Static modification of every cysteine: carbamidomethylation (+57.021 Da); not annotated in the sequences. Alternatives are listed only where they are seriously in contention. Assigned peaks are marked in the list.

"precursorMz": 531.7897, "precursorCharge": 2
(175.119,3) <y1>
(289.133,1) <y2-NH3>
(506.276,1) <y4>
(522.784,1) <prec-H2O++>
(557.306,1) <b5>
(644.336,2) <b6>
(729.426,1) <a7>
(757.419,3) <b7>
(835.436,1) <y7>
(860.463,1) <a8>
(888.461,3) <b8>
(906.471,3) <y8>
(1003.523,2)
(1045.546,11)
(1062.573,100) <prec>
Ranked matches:
- RASLESIMR, probability 90%
Mods: none
Calculated mass: 1061.5652 Da
Mass error: -0.3 ppm
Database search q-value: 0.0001
Measured neutral mass: 1061.565 Da
Order not fixed by the main ion series: S3-E5

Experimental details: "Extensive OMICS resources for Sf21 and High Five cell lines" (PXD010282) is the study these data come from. The study's record names Spodoptera frugiperda and Trichoplusia ni. Conditions of this sample: strain: High Five; material: cells; extract: tryptic peptides, high pH reversed-phase prefractionated; method: MaxQuant Andromeda peak list, HCD FTMS. Enzyme used for proteolysis: trypsin. The peak lists were processed by MaxQuant, which moves fragments of known charge to their 1+ m/z.